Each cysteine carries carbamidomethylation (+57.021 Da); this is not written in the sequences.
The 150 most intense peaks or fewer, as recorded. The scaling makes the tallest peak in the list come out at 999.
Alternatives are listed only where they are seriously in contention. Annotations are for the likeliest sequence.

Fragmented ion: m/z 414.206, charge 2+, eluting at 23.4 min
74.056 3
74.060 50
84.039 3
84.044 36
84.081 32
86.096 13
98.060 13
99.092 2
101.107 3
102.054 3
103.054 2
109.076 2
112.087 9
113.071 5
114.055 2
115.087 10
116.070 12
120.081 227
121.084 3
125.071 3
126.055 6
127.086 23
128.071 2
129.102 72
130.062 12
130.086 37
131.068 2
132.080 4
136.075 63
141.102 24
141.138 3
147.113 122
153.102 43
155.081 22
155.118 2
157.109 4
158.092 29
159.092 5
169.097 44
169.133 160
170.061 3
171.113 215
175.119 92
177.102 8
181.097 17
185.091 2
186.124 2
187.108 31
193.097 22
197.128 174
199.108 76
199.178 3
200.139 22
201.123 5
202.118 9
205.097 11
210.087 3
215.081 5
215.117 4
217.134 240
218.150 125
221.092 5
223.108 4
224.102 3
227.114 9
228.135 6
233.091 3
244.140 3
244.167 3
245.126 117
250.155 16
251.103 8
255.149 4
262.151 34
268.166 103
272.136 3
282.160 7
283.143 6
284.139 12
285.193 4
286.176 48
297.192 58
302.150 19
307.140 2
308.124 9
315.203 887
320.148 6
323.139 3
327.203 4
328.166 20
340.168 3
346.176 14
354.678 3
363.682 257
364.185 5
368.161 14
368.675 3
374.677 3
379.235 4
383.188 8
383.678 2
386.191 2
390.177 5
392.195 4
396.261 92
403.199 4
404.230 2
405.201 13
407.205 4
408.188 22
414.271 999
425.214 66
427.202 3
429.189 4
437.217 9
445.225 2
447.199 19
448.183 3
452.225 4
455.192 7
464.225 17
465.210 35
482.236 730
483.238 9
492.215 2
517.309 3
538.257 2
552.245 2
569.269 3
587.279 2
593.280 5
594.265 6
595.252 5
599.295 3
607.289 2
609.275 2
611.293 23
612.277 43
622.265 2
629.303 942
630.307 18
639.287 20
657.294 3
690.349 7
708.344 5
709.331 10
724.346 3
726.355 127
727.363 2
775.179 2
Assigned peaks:
m/z 175.119: y1 +R
m/z 262.151: y2 +S
m/z 425.214: y3 +Y
m/z 482.236: y4 +G
m/z 629.303: y5 +F
m/z 726.355: y6 +P
m/z 363.682: y6(2+)
m/z 199.108: b2 +TP
m/z 346.176: b3 +F
m/z 403.199: b4 +G
m/z 157.109: y1-H2O
m/z 158.092: y1-NH3
m/z 244.140: y2-H2O
m/z 245.126: y2-NH3
m/z 407.205: y3-H2O
m/z 408.188: y3-NH3
m/z 464.225: y4-H2O
m/z 465.210: y4-NH3
m/z 611.293: y5-H2O
m/z 612.277: y5-NH3
m/z 708.344: y6-H2O
m/z 709.331: y6-NH3
m/z 354.678: y6-H2O(2+)
m/z 181.097: b2-H2O
m/z 328.166: b3-H2O
m/z 74.060: a1
m/z 171.113: a2
m/z 405.201: p-H2O(2+)
m/z 177.102: int(FG-CO)
m/z 193.097: int(GY-CO)
m/z 205.097: int(FG)
m/z 221.092: int(GY)
m/z 223.108: int(YS-CO)
m/z 233.091: int(YS-H2O)
m/z 251.103: int(YS)
m/z 302.150: int(PFG)
m/z 308.124: int(GYS)
m/z 368.161: int(FGY)
m/z 455.192: int(FGYS)
m/z 552.245: int(PFGYS)
m/z 112.087: imm R-NH3
m/z 120.081: imm F
m/z 136.075: imm Y
m/z 121.084: imm F iso1
m/z 364.185: y6(2+) iso1
m/z 483.238: y4 iso1
m/z 630.307: y5 iso1
m/z 727.363: y6 iso1
Plausible peptides:
1. TPFGYSR (prob. 0.99)
Modified residues: none
Calculated mass: 826.3974 Da
Matched intensity: 47%
Bonds covered: 6 of 6
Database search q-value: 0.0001
Observed mass: 826.397 Da
Order not shown by the fragments: none

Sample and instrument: Material from Lathyrus oleraceus was analysed. Sample conditions: material: chloroplast membrane fraction; extract: sucrose gradient membrane fraction, in-gel tryptic digest. Protein cleavage by trypsin. Measurements were performed with Orbitrap Eclipse as the instrument.